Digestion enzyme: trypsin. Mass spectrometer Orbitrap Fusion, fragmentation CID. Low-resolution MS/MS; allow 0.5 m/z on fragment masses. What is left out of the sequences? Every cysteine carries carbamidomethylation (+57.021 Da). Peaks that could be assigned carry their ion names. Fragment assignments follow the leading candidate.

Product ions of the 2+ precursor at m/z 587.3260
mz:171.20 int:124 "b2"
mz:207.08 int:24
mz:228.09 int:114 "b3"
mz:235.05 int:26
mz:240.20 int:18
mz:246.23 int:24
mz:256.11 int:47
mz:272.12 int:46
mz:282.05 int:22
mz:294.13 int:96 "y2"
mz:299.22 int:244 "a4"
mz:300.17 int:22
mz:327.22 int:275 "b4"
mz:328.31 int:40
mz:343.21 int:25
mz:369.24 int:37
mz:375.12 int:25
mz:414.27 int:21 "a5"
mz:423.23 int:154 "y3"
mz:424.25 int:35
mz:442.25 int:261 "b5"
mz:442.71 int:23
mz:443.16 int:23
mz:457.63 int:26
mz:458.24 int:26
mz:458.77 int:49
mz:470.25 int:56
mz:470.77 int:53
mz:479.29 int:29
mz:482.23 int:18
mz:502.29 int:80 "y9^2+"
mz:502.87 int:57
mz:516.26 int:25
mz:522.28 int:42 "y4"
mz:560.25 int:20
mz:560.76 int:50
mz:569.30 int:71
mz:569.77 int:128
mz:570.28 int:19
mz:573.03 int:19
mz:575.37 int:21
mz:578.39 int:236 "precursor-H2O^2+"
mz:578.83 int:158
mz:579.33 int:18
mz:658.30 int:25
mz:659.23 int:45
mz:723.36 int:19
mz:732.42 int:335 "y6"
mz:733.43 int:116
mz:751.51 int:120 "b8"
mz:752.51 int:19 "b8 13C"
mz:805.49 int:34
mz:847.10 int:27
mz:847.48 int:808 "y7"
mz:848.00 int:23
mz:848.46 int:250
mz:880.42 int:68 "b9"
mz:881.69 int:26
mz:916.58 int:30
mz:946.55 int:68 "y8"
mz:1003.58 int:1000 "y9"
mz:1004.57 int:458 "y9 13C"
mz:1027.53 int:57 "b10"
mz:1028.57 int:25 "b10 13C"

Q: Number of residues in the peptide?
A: The peptide has 11 residues.

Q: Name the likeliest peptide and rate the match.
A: {"AVGVDPLVEFK": "confident"}

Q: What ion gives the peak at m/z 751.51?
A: The signal at m/z 751.51 corresponds to b8, namely the first 8 residues (AVGVDPLV), charge 1+.

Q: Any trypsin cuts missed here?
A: None.

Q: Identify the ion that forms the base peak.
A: The peak at m/z 1003.58 is assigned to y9, which represents the last 9 residues (GVDPLVEFK), charge 1+.